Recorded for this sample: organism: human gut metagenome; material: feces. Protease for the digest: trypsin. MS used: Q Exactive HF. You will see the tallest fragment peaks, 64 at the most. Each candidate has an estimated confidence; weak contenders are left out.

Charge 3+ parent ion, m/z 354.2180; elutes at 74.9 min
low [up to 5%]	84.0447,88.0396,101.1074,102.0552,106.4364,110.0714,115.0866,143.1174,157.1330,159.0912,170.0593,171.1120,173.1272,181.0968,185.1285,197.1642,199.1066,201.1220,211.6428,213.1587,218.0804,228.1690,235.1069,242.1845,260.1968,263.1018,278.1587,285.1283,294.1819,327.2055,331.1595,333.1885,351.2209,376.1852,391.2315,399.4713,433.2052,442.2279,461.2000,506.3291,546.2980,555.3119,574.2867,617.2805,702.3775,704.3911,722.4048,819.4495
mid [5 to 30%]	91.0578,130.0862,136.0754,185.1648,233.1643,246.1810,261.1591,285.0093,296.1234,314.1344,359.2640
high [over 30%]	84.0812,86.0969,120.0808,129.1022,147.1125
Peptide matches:
1. LKPTDFLVK, secure, 99%
PTMs: none
Molecular formula: C51H85N11O13
Precursor mass error: -0.6 ppm
Bonds covered: 6 of 8
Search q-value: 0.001
Order taken from the database: L1-K2, T4-D5
Labelled peaks: [(84.0812, "K-NH3 immonium"), (86.0969, "L/I immonium"), (88.0396, "D immonium"), (101.1074, "K immonium"), (120.0808, "F immonium"), (129.1022, "y1-H2O"), (130.0862, "y1-NH3"), (147.1125, "y1"), (171.1120, "internal PT-CO"), (181.0968, "internal PT-H2O"), (185.1648, "internal LV-CO"), (199.1066, "internal PT"), (211.6428, "b4-H2O++"), (213.1587, "internal LV"), (228.1690, "y2-H2O"), (233.1643, "internal FL-CO"), (235.1069, "internal DF-CO"), (242.1845, "b2"), (246.1810, "y2"), (261.1591, "internal FL"), (263.1018, "internal DF"), (278.1587, "b5++"), (296.1234, "internal PTD-H2O"), (314.1344, "internal PTD"), (359.2640, "y3"), (376.1852, "internal DFL"), (442.2279, "internal KPTD"), (461.2000, "internal PTDF"), (506.3291, "y4"), (555.3119, "b5"), (574.2867, "internal PTDFL"), (702.3775, "b6"), (704.3911, "y6-H2O"), (722.4048, "y6"), (819.4495, "y7")]